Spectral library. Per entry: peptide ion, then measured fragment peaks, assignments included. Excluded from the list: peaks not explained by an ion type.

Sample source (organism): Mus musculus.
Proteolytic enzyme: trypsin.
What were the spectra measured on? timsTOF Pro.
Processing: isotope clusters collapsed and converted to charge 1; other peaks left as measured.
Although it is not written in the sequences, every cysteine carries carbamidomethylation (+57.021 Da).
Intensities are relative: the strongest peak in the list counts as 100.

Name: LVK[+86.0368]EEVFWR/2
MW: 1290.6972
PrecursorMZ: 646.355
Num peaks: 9
427.29 7 b3
508.27 4 y3
556.33 2 b4
736.38 10 y5
784.45 3 b6
865.42 24 y6
1079.55 34 y7
1178.63 6 y8
1291.70 100 precursor
Conf.: fairly high

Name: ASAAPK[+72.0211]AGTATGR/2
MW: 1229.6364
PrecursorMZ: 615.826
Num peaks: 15
230.11 1 b3
273.15 4 a4
301.15 5 b4
333.19 2 y3
598.32 3 b6
633.33 8 y7
651.35 1 b7-H2O
669.36 7 b7
833.45 3 y8
930.50 100 y9
983.53 1 y10-H2O
1001.54 16 y10
1072.58 8 y11
1159.61 2 y12
1230.64 88 precursor
Conf.: fairly high

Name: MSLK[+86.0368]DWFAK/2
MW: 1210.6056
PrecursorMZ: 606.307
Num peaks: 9
531.78 9 y8-H2O(2+)
551.30 7 y4
597.30 8 precursor-H2O(2+)
666.32 11 y5
880.45 42 y6
975.53 3 y7-H2O
993.53 20 y7
1080.58 23 y8
1211.61 100 precursor
Conf.: fairly high

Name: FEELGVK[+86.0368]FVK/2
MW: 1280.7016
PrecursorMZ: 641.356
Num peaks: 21
249.12 12 a2
259.09 2 int(EE)
277.12 15 b2
372.18 2 int(EEL)
393.25 10 y3
406.16 31 b3
491.25 6 a4
519.24 10 b4
576.27 5 b5
607.38 26 y4
647.33 3 a6
675.33 6 b6
706.45 14 y5
746.45 2 y6-NH3
763.47 100 y6
876.55 54 y7
889.47 6 b7
987.59 8 y8-H2O
1005.60 95 y8
1116.62 4 y9-H2O
1134.64 19 y9
Conf.: fairly high

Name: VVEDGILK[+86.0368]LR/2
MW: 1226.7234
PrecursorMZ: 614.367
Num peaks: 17
288.20 4 y2
328.19 4 b3
344.14 2 int(VED)
401.16 2 int(VEDG)
443.21 4 b4
500.23 4 b5
502.33 19 y3
506.29 1 y8-H2O(2+)
726.41 2 b7
728.50 10 y5
785.52 29 y6
900.55 43 y7
940.53 2 b8
1011.58 9 y8-H2O
1029.59 100 y8
1128.66 16 y9
1227.72 36 precursor
Conf.: fairly high